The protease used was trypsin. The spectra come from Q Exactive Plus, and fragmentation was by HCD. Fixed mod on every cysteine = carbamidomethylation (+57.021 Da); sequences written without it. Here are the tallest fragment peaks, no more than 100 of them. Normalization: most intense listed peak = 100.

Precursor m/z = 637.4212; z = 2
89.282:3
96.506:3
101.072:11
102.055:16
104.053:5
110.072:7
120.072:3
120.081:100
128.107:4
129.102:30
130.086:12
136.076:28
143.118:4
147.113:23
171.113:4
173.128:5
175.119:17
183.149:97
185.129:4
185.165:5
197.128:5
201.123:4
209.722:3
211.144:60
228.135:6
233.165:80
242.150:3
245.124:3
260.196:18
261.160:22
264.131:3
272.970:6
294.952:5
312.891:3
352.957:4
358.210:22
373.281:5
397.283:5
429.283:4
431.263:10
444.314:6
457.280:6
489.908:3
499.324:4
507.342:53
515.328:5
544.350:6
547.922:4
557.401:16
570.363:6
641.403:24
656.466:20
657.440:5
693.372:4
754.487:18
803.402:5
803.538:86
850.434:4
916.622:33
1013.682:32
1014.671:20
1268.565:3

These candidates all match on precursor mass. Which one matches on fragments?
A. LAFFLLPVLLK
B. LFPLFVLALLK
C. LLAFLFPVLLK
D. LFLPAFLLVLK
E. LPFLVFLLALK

B. b and y ions matched in the spectrum: 4 for A, 12 for B, 3 for C, 6 for D and 9 for E.

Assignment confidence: almost certain
Peak annotations:
| m/z | ion |
|---|---|
| 120.08 | imm. F |
| 183.15 | internal PL-CO |
| 803.54 | y7 |
| 233.17 | a2 |
| 211.14 | internal PL |
| 507.34 | y9^2 |
| 916.62 | y8 |
| 1013.68 | y9 |
| 129.10 | y1-H2O |
| 641.40 | internal PLFVLA |
| 147.11 | y1 |
| 358.21 | b3 |
| 261.16 | b2 |
| 656.47 | y6 |
| 260.20 | y2 |
| 557.40 | y5 |
| 130.09 | y1-NH3 |
| 431.26 | internal FVLA |
| 444.31 | y4 |
| 457.28 | internal PLFV |
| 570.36 | internal PLFVL |
| 397.28 | internal VLAL |
| 373.28 | y3 |
| 185.13 | internal LA |